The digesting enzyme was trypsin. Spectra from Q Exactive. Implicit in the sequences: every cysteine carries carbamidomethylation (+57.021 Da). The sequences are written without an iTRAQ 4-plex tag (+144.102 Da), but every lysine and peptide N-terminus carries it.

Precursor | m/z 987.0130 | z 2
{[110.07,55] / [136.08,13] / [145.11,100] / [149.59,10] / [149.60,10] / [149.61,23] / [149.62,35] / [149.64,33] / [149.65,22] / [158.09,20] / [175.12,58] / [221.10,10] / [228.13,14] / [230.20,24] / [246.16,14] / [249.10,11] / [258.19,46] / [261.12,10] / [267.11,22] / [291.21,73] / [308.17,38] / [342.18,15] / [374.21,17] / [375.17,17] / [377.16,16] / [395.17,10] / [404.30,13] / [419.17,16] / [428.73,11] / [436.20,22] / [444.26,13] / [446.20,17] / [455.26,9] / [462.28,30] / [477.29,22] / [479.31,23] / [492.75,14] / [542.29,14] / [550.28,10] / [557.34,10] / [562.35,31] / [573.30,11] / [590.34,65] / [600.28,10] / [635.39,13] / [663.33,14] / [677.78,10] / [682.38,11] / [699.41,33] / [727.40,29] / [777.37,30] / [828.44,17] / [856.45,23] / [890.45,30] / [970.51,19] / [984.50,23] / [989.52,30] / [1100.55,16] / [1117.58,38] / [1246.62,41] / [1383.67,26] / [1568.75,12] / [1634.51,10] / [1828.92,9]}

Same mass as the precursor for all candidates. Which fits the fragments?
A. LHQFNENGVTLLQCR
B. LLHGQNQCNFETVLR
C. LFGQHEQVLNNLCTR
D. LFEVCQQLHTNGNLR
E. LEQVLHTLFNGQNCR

C, which is LFGQHEQVLNNLCTR.

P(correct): 99%
Peak labels:
* 145.11 = whole tag
* 590.34 = b4
* 175.12 = y1
* 110.07 = imm. H
* 258.19 = b1
* 1246.62 = y10
* 1117.58 = y9
* 699.41 = a5
* 562.35 = a4
* 462.28 = b3
* 890.45 = y7
* 989.52 = y8
* 777.37 = y6
* 727.40 = b5
* 1383.67 = y11
* 230.20 = a1
* 984.50 = b7
* 856.45 = b6
* 267.11 = int(HE)
* 436.20 = y3
* 158.09 = y1-NH3
* 419.17 = y3-NH3
* 1100.55 = y9-NH3
* 377.16 = int(QHE-H2O)
* 342.18 = int(LNN)
* 542.29 = b8++
* 492.75 = b7++
* 663.33 = y5
* 228.13 = int(QV)
* 1568.75 = y13
* 249.10 = int(HE-H2O)
* 395.17 = int(QHE)
* 455.26 = int(QVLN)